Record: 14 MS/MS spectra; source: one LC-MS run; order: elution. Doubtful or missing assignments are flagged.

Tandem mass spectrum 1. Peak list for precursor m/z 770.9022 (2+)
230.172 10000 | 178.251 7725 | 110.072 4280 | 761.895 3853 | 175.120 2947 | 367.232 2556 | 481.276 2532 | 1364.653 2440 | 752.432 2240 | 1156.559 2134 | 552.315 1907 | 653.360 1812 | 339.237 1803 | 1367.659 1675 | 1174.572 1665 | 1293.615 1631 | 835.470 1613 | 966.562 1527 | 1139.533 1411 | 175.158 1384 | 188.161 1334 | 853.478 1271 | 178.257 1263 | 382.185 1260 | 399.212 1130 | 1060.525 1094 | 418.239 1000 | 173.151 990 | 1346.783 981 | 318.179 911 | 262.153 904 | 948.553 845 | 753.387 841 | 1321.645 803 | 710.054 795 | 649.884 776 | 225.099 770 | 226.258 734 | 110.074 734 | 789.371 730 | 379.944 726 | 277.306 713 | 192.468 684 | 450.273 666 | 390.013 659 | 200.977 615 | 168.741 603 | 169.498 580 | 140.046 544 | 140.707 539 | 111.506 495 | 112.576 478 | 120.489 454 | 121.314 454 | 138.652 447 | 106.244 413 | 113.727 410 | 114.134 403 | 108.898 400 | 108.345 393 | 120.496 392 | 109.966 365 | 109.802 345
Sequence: [+229.1629]-HNATVTIC[+57.0215]H[+15.9949]SR (prob. 75%); else another sequence or form (prob. 25%)
Precursor neutral mass: 1539.790 Da
What each peak is: cleaved tag = 230.17, H immonium = 110.07, p-H2O++ = 761.90, y1 = 175.12, b1 = 367.23, b2 = 481.28, b5 = 752.43, y10-H2O = 1156.56, b3 = 552.32, b4 = 653.36, a1 = 339.24, y10 = 1174.57, b6-H2O = 835.47, b7 = 966.56, b6 = 853.48, y9 = 1060.53, b6-H2O++ = 418.24, y2 = 262.15, b7-H2O = 948.55, y6 = 789.37

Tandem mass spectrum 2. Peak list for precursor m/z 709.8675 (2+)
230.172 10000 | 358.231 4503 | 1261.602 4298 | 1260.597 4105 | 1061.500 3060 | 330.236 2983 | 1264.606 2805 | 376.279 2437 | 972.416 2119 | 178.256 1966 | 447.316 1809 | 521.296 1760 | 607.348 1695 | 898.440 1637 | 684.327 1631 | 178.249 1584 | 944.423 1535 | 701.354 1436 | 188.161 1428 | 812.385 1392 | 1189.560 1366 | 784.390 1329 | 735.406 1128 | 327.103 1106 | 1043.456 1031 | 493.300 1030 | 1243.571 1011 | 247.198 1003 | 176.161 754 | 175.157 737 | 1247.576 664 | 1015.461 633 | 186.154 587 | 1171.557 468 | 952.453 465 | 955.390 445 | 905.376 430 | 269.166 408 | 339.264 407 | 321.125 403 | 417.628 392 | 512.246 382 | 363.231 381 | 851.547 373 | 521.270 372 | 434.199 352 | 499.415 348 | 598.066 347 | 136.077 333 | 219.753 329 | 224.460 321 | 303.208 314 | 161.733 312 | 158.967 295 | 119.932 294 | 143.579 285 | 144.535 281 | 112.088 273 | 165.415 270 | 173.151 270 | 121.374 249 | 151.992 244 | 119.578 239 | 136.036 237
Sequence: [+229.1629]-QYM[+31.9898]QC[+57.0215]AK[+229.1629] (prob. 90%)
Formula: C54[13C]8H101N13[15N]2O18S2
Precursor mass error: +7.4 ppm
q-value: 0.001
Precursor neutral mass: 1417.720 Da
What each peak is: cleaved tag = 230.17, b1 = 358.23, y6 = 1061.50, a1 = 330.24, y1 = 376.28, b5 = 972.42, y2 = 447.32, b2 = 521.30, y3 = 607.35, y5 = 898.44, b3 = 684.33, a5 = 944.42, p-NH3++ = 701.35, b4 = 812.39, a4 = 784.39, y4 = 735.41, b6 = 1043.46, a2 = 493.30, a6 = 1015.46, b5-NH3 = 955.39, Y immonium = 136.08

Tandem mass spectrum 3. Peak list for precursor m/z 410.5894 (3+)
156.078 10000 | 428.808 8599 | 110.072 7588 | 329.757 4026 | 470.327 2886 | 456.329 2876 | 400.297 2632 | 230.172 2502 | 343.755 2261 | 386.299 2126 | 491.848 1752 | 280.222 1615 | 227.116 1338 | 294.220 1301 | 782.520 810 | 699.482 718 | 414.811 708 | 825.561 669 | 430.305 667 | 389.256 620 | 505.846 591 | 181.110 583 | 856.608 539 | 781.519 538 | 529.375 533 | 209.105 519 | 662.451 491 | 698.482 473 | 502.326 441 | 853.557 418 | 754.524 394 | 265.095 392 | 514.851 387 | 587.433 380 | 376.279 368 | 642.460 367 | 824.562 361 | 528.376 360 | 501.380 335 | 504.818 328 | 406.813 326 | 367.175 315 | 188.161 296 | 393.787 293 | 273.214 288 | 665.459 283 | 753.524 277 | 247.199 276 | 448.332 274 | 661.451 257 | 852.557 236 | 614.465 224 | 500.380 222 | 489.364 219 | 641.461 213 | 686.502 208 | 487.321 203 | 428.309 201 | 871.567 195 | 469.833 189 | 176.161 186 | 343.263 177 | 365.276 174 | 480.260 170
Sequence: [+229.1629]-K[+229.1629]VLGM[+15.9949]AH (prob. 98%)
Formula: C49[13C]8H98N12[15N]2O13S
Precursor mass error: +7.8 ppm
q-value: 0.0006
Precursor neutral mass: 1228.746 Da
What each peak is: y1 = 156.08, b4++ = 428.81, H immonium = 110.07, b3++ = 400.30, cleaved tag = 230.17, b2++ = 343.76, y2 = 227.12, b1++ = 294.22, p-CH4SO+++ = 389.26, b4 = 856.61, y2-H2O = 209.11, b5++ = 502.33, b1 = 587.43, y4-CH4SO = 367.18, b2 = 686.50, y5-CH4SO = 480.26

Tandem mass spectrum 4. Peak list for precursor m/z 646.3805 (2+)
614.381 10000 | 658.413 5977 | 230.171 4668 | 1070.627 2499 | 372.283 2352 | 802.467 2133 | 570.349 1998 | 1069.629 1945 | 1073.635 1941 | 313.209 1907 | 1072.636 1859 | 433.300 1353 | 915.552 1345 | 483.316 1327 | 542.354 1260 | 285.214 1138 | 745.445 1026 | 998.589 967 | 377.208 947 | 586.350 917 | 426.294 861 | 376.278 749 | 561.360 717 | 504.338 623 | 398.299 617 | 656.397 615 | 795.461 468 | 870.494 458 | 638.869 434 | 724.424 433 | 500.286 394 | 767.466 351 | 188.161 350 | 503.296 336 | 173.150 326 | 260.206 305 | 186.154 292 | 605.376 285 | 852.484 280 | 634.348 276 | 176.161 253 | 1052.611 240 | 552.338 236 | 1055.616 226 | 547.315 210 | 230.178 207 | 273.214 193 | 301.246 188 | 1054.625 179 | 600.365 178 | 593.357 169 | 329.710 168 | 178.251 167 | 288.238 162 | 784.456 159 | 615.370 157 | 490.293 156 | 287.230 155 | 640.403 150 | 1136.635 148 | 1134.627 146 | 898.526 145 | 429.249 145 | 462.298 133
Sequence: [+229.1629]-M[+15.9949]IGSPGAGK[+229.1629] (prob. 99%)
Formula: C50[13C]8H100N12[15N]2O16S
Precursor mass error: +7.2 ppm
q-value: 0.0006
Precursor neutral mass: 1290.746 Da
What each peak is: p-CH4SO++ = 614.38, y5 = 658.41, cleaved tag = 230.17, y7 = 802.47, b4-CH4SO = 570.35, y2 = 433.30, y8 = 915.55, b3-CH4SO = 483.32, y6 = 745.45, b1 = 377.21, b2-CH4SO = 426.29, y1 = 376.28, y4 = 561.36, y3 = 504.34, b7-CH4SO = 795.46, b6-CH4SO = 724.42, b8-CH4SO = 852.48, b4 = 634.35, b3 = 547.32, y5++ = 329.71, y7-H2O = 784.46, b2 = 490.29, y8-NH3 = 898.53, a2 = 462.30

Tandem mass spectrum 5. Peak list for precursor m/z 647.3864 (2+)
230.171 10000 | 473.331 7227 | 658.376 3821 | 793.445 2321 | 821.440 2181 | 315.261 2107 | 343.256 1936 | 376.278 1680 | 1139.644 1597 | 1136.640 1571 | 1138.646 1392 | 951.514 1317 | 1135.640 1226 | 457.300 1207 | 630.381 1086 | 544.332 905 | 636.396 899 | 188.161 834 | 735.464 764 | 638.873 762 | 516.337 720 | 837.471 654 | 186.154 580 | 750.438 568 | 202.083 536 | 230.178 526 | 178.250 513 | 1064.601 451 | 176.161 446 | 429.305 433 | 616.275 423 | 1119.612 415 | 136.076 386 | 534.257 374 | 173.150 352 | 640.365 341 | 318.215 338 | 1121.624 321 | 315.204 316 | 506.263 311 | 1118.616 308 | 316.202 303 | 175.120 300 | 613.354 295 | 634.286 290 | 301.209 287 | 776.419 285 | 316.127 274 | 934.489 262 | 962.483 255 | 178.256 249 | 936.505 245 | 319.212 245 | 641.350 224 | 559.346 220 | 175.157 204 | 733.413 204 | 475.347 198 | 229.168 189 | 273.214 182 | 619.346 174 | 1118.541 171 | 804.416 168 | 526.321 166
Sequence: [+229.1629]-INSNYPK[+229.1629] (prob. 99%)
Formula: C53[13C]8H98N12[15N]2O16
Precursor mass error: +6.8 ppm
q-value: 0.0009
Precursor neutral mass: 1292.758 Da
What each peak is: cleaved tag = 230.17, y2 = 473.33, b4 = 658.38, a5 = 793.45, b5 = 821.44, a1 = 315.26, b1 = 343.26, y1 = 376.28, y6 = 951.51, b2 = 457.30, a4 = 630.38, b3 = 544.33, y3 = 636.40, p-NH3++ = 638.87, a3 = 516.34, y5 = 837.47, y4 = 750.44, internal NS = 202.08, a2 = 429.31, Y immonium = 136.08, b4-H2O = 640.37, internal NSN = 316.13, y6-NH3 = 934.49, b4-NH3 = 641.35, y4-NH3 = 733.41, b5-NH3 = 804.42, b3-H2O = 526.32

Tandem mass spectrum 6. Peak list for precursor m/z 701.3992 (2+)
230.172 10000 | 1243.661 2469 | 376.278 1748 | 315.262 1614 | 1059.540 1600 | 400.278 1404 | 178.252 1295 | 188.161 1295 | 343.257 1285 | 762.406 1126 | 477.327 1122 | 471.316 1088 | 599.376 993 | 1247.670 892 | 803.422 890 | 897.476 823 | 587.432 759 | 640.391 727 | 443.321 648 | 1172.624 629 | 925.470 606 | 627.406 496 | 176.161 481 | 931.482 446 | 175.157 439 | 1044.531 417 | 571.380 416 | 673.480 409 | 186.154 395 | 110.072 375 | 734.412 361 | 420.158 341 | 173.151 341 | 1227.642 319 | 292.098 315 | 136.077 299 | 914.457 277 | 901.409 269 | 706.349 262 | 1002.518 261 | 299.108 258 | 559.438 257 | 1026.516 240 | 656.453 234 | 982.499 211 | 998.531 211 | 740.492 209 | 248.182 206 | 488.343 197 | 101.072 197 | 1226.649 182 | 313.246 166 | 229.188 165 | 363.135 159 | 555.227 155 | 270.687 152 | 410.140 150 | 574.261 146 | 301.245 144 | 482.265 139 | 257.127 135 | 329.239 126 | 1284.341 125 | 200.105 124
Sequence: [+229.1629]-LGAQM[+31.9898]YTK[+229.1629] (prob. 90%)
Formula: C56[13C]8H106N12[15N]2O18S
Precursor mass error: +7.1 ppm
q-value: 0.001
Precursor neutral mass: 1400.784 Da
What each peak is: cleaved tag = 230.17, y1 = 376.28, a1 = 315.26, y7 = 1059.54, b2 = 400.28, b1 = 343.26, b5 = 762.41, y2 = 477.33, b3 = 471.32, b4 = 599.38, y4 = 803.42, a6 = 897.48, y3 = 640.39, a3 = 443.32, b6 = 925.47, y5 = 931.48, a4 = 571.38, a5 = 734.41, internal GAQM[+31.9898] = 420.16, Y immonium = 136.08, y5-NH3 = 914.46, y6 = 1002.52, b7 = 1026.52, a7 = 998.53, Q immonium = 101.07, internal AQM[+31.9898] = 363.14, internal GAQ = 257.13

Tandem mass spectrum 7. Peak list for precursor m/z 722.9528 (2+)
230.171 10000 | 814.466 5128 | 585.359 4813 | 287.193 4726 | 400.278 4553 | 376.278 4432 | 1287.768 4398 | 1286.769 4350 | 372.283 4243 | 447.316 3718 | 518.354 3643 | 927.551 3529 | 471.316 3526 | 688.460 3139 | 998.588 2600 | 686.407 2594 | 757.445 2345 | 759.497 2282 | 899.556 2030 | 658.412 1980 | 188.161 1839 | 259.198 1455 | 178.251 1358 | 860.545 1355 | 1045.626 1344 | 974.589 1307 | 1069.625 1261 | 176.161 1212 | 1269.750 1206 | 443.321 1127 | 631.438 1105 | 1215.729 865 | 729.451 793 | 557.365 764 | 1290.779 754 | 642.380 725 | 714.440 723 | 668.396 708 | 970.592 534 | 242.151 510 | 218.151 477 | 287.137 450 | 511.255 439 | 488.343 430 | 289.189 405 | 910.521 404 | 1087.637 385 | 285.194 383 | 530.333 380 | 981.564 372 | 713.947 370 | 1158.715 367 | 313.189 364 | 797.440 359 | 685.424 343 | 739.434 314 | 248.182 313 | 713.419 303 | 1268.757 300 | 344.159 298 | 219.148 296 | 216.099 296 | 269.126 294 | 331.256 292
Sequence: [+229.1629]-GLANTAGLAAK[+229.1629] (prob. 75%); else another sequence or form (prob. 25%)
Precursor neutral mass: 1443.891 Da
What each peak is: cleaved tag = 230.17, b7 = 814.47, b4 = 585.36, b1 = 287.19, b2 = 400.28, y1 = 376.28, a2 = 372.28, y2 = 447.32, y3 = 518.35, b8 = 927.55, b3 = 471.32, y5 = 688.46, b9 = 998.59, b5 = 686.41, b6 = 757.45, y6 = 759.50, a8 = 899.56, a5 = 658.41, a1 = 259.20, y7 = 860.55, y9 = 1045.63, y8 = 974.59, b10 = 1069.63, a3 = 443.32, y4 = 631.44, a6 = 729.45, a4 = 557.37, p-NH3++ = 714.44, b5-H2O = 668.40, a9 = 970.59, internal AGL = 242.15, internal ANT = 287.14, b8-NH3 = 910.52, b9-NH3 = 981.56, p-H2O++ = 713.95, y10 = 1158.72, internal AGLA = 313.19, b7-NH3 = 797.44, b6-H2O = 739.43, internal NTAG = 344.16, internal NT = 216.10, internal ANT-H2O = 269.13

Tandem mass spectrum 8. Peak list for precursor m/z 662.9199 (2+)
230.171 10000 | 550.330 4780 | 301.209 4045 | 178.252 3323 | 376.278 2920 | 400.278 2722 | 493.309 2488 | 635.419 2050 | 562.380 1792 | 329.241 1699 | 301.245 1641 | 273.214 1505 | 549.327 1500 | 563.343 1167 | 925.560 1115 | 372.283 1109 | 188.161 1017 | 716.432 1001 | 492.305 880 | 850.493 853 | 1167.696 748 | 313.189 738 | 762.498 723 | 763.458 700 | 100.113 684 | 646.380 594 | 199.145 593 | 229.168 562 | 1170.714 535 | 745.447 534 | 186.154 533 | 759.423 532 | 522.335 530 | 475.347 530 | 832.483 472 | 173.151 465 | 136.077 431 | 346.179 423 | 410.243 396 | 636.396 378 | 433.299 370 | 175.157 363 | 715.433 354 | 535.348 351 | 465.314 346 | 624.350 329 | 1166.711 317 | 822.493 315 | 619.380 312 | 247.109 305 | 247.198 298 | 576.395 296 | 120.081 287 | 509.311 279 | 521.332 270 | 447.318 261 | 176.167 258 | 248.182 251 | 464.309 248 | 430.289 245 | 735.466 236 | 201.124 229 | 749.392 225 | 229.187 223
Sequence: [+229.1629]-AVYTVSVK[+229.1629] (prob. 99%)
Formula: C56[13C]8H107N11[15N]2O16
Precursor mass error: +6.4 ppm
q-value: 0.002
Precursor neutral mass: 1323.825 Da
What each peak is: cleaved tag = 230.17, b1 = 301.21, y1 = 376.28, b2 = 400.28, y3 = 562.38, a1 = 273.21, b3 = 563.34, y6 = 925.56, a2 = 372.28, b6 = 850.49, y5 = 762.50, b5 = 763.46, b4-H2O = 646.38, b5-H2O = 745.45, y2 = 475.35, b6-H2O = 832.48, Y immonium = 136.08, a3 = 535.35, a6 = 822.49, a5 = 735.47

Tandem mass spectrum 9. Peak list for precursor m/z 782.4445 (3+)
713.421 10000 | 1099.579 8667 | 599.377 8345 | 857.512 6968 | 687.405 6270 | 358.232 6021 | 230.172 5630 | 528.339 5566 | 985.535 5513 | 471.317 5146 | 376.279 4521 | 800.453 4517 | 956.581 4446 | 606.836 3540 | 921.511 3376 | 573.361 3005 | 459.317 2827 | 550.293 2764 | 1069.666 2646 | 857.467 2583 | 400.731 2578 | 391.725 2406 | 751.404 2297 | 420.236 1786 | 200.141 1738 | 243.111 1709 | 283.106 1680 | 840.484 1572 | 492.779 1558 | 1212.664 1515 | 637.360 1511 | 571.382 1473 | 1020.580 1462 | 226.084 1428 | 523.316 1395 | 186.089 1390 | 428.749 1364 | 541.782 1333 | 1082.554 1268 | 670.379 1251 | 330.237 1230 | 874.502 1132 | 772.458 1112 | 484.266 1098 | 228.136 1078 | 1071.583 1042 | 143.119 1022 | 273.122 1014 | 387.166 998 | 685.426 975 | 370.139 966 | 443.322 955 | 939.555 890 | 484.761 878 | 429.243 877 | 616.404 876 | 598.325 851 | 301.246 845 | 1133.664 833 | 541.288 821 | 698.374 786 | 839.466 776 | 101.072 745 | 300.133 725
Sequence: [+229.1629]-QIGANSGQNILVGINNM[+15.9949]K[+229.1629] (prob. 99%)
Formula: C94[13C]8H175N27[15N]2O31S
Precursor mass error: +7.6 ppm
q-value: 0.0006
Precursor neutral mass: 2344.312 Da
What each peak is: b5 = 713.42, b9 = 1099.58, b4 = 599.38, y6-CH4SO = 857.51, y4-CH4SO = 687.41, b1 = 358.23, cleaved tag = 230.17, b3 = 528.34, b8 = 985.54, b2 = 471.32, y1 = 376.28, b6 = 800.45, y7-CH4SO = 956.58, y6 = 921.51, y3-CH4SO = 573.36, y2-CH4SO = 459.32, y8-CH4SO = 1069.67, y4 = 751.40, internal NI-CO = 200.14, internal QN = 243.11, b10 = 1212.66, y3 = 637.36, a4 = 571.38, y7 = 1020.58, y2 = 523.32, internal AN = 186.09, b9-NH3 = 1082.55, a1 = 330.24, a6 = 772.46, internal NI = 228.14, a9 = 1071.58, internal ANS = 273.12, internal NSGQ = 387.17, a5 = 685.43, a2 = 443.32, y8 = 1133.66, b7-H2O = 839.47, Q immonium = 101.07, internal GQN = 300.13

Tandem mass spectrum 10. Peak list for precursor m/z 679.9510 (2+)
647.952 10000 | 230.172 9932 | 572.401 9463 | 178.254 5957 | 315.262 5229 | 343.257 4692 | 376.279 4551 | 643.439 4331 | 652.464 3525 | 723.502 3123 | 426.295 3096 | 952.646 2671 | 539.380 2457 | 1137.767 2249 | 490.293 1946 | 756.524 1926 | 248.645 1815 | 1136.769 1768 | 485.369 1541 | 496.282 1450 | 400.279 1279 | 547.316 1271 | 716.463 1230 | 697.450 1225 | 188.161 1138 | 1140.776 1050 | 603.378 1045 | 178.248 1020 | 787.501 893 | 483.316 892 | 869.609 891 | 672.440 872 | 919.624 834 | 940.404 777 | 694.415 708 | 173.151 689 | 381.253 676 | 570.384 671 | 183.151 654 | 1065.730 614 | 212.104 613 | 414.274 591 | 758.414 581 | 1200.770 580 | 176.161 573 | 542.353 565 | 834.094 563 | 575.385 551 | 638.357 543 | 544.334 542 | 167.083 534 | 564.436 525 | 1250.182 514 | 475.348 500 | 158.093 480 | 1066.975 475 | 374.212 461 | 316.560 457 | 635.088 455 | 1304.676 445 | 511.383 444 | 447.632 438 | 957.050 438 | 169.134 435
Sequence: [+229.1629]-IM[+15.9949]ILAPVK[+229.1629] (prob. 99%)
Formula: C58[13C]8H117N11[15N]2O14S
Precursor mass error: +7.5 ppm
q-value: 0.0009
Precursor neutral mass: 1357.887 Da
What each peak is: p-CH4SO++ = 647.95, cleaved tag = 230.17, y3 = 572.40, a1 = 315.26, b1 = 343.26, y1 = 376.28, y4 = 643.44, b4-CH4SO = 652.46, b5-CH4SO = 723.50, b2-CH4SO = 426.30, y7-CH4SO = 952.65, b3-CH4SO = 539.38, b2 = 490.29, y5 = 756.52, b4 = 716.46, b3 = 603.38, b5 = 787.50, y6 = 869.61, b7-CH4SO = 919.62, internal LAPV = 381.25, a3 = 575.39, y2 = 475.35, internal M[+15.9949]IL = 374.21

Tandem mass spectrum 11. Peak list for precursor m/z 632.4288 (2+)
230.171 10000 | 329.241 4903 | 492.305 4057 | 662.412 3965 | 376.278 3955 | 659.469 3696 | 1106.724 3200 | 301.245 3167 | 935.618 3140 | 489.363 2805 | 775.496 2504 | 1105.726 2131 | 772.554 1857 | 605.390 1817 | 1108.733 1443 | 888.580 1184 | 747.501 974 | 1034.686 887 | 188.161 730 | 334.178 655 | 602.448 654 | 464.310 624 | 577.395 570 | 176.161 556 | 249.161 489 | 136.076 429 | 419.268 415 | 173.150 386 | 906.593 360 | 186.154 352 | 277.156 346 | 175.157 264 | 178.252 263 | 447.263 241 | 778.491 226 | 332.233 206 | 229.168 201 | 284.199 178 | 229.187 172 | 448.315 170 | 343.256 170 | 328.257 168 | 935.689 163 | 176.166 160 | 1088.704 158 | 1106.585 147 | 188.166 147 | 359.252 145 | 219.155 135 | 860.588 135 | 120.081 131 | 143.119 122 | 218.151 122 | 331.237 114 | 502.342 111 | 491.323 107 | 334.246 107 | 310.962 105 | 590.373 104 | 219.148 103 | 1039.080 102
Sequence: [+229.1629]-VYLGIIK[+229.1629] (prob. 99%)
Formula: C56[13C]8H108N10[15N]2O13
Precursor mass error: +4.9 ppm
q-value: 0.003
Precursor neutral mass: 1262.843 Da
What each peak is: cleaved tag = 230.17, b1 = 329.24, b2 = 492.31, b4 = 662.41, y1 = 376.28, y4 = 659.47, a1 = 301.25, y6 = 935.62, y2 = 489.36, b5 = 775.50, y5 = 772.55, b3 = 605.39, b6 = 888.58, a5 = 747.50, internal YLG = 334.18, y3 = 602.45, a2 = 464.31, a3 = 577.40, internal YL-CO = 249.16, Y immonium = 136.08, internal YL = 277.16, internal YLGI = 447.26, internal LGI = 284.20, y1-NH3 = 359.25, a6 = 860.59

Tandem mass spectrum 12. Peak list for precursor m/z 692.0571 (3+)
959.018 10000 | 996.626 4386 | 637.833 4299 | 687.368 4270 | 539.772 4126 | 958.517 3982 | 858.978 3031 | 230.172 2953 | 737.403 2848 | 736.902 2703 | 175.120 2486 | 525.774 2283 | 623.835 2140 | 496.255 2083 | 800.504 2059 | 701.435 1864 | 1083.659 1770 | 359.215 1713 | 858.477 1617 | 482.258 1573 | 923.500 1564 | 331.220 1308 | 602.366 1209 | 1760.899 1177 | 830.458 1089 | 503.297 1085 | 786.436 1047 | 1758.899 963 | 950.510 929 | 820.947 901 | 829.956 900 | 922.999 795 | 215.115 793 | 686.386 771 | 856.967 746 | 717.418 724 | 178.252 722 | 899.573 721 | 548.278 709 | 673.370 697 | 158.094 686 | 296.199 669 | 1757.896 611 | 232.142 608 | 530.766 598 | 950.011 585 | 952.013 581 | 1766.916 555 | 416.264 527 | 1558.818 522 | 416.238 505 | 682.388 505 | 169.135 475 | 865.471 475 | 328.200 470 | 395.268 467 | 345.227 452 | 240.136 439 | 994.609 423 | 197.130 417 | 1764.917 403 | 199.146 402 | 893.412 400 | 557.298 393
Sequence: VSEAVREGYSPVVVVSAIGR (prob. 90%)
Formula: C91H152N26O29
Precursor mass error: +13.3 ppm
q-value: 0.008
Precursor neutral mass: 2073.149 Da
What each peak is: y10 = 996.63, b12++ = 637.83, b13++ = 687.37, b14++ M+1 = 737.40, b14++ = 736.90, y1 = 175.12, y8 = 800.50, y7 = 701.44, y11 = 1083.66, y6 = 602.37, y5 = 503.30, b15++ = 786.44, b19++ = 950.51, b16-H2O++ = 820.95, y2-NH3 = 215.12, y9 = 899.57, y1-NH3 = 158.09, internal PVV = 296.20, y2 = 232.14, y4 = 416.26, internal PV-CO = 169.14, b17++ = 865.47, y3-NH3 = 328.20, internal PVVV = 395.27, y3 = 345.23, internal PV = 197.13, internal VV = 199.15

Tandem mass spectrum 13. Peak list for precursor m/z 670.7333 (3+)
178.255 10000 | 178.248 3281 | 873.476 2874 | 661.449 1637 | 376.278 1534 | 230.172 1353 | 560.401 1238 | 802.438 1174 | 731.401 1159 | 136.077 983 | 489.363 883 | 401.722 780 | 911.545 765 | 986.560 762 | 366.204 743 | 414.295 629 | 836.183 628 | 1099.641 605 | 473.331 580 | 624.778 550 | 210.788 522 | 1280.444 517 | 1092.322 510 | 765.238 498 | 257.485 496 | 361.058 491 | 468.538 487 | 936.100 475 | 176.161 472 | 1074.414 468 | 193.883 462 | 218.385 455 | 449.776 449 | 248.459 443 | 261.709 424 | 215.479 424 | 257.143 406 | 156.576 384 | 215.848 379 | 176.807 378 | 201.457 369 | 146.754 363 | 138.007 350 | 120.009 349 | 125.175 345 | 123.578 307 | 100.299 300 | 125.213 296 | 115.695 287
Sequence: [+229.1629]-ALP[+15.9949]M[+15.9949]GAALLSYTALK[+229.1629] (prob. 75%); else another sequence or form (prob. 25%)
Precursor neutral mass: 2009.178 Da
What each peak is: b7 = 873.48, y4 = 661.45, y1 = 376.28, cleaved tag = 230.17, y3 = 560.40, b6 = 802.44, b5 = 731.40, Y immonium = 136.08, y2 = 489.36, y6 = 911.55, b8 = 986.56, b2 = 414.30, b9 = 1099.64

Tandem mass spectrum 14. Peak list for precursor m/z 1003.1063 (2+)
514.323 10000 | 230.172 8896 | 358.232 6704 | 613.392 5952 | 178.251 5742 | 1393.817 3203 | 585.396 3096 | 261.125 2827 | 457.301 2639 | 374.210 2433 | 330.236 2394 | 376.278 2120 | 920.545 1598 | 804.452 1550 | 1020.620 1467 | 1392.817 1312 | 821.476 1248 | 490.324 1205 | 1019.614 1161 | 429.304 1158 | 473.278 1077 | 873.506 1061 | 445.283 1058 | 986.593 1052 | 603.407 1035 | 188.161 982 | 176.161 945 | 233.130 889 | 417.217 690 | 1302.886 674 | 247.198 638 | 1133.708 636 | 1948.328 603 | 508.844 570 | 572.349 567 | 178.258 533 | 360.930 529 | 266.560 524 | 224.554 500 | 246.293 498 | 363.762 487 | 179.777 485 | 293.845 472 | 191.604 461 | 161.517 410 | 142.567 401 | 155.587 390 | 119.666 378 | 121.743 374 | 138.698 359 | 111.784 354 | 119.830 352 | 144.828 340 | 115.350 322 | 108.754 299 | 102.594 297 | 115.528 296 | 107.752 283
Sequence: [+229.1629]-QVGVPYIVVW[+31.9898]LNK[+229.1629] (prob. 90%)
Formula: C90[13C]8H155N19[15N]2O23
Precursor mass error: +8.3 ppm
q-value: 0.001
Precursor neutral mass: 2004.198 Da
What each peak is: b3 = 514.32, cleaved tag = 230.17, b1 = 358.23, b4 = 613.39, y3-H2O = 585.40, internal PY = 261.13, b2 = 457.30, internal PYI = 374.21, a1 = 330.24, y1 = 376.28, y5 = 920.55, y4-NH3 = 804.45, y6 M+1 = 1020.62, y9 = 1392.82, y4 = 821.48, y2 = 490.32, y6 = 1019.61, a2 = 429.30, internal VPYI = 473.28, b6 = 873.51, b7 = 986.59, y3 = 603.41, internal PY-CO = 233.13, internal VVW[+31.9898] = 417.22, internal PYIVV = 572.35

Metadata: The sample was taken from Desulfitobacterium hafniense DCB-2. The peptides come from proteins digested with trypsin. Mass spectrometer: Orbitrap Fusion Lumos. Fragmentation method: HCD.